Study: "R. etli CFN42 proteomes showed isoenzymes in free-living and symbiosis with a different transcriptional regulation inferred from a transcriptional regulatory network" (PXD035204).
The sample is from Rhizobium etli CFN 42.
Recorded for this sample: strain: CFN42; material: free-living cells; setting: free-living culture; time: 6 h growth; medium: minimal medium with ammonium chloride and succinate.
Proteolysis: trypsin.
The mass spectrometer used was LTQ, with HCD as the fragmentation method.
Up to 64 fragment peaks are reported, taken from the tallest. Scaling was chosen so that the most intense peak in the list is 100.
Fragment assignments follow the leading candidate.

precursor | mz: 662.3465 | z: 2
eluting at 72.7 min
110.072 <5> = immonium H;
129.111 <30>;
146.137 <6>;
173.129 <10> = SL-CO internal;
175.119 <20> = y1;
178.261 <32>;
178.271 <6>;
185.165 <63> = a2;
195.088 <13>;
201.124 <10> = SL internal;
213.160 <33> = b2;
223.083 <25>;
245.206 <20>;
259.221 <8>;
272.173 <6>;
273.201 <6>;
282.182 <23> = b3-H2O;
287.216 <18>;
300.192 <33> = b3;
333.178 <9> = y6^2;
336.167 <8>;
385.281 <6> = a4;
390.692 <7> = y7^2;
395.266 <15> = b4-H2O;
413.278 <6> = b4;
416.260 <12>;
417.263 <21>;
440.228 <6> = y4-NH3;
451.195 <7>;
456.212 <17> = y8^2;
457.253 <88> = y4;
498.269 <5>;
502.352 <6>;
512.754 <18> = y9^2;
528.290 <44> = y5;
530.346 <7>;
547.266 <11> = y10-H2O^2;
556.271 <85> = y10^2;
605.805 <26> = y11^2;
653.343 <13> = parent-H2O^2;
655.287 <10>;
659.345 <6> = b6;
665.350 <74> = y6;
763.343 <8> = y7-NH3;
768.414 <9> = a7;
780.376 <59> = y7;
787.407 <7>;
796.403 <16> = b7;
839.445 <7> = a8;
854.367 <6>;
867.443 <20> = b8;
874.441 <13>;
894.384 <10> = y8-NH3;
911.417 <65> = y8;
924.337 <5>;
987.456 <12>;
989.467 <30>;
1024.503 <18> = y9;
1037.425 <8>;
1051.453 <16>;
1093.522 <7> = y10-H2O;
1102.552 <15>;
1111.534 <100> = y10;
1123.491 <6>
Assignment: LVSLMDHAPGQR
Reliability: secure, 99%
Molecular formula: C56H94N18O17S
Explained intensity: 72%
Cleavages seen: 9 of 11
Protein: Phosphonate metabolism protein (phnM1, Q2KDV6)
Protein positions: 161-172
Organism: Rhizobium etli
Measured neutral mass: 1322.678 Da
Order not fixed by the main ion series: P9-Q11